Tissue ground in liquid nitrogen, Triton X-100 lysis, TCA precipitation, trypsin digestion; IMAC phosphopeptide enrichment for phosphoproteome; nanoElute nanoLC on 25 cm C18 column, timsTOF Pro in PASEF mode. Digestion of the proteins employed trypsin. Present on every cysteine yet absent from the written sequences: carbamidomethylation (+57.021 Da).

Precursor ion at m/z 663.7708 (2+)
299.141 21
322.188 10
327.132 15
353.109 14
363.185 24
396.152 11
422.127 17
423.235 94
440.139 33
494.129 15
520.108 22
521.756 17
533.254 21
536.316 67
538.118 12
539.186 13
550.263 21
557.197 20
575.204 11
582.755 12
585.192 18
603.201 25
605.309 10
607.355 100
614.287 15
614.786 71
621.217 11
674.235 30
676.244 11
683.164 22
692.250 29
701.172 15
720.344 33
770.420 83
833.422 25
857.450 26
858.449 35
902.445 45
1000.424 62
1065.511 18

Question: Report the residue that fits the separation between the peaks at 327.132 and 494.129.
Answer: The residue matching the gap of 166.997 is serine (S) with phosphorylation, residue mass 166.998.

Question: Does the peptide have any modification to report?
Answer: Yes, namely phosphorylation on S3.

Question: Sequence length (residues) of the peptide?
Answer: It contains 10 residues.

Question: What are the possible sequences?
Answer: YYS(+79.97)LDELSEK
Chance of being right: 0.99
Could also be: none

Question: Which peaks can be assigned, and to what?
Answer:
- 299.14: a2
- 327.13: b2
- 363.19: y3
- 396.15: b3-H3PO4
- 494.13: b3
- 533.25: y9-H3PO4(2+)
- 605.31: y5
- 614.79: precursor-H3PO4(2+)
- 720.34: y6
- 833.42: y7
- 902.45: y8-H3PO4
- 1000.42: y8
- 1065.51: y9-H3PO4

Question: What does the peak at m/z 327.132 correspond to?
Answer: m/z 327.132 corresponds to b2, i.e. the first 2 residues (YY), charge 1+.

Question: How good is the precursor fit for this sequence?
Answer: -11.9 ppm, based on a calculated m/z of 663.7787.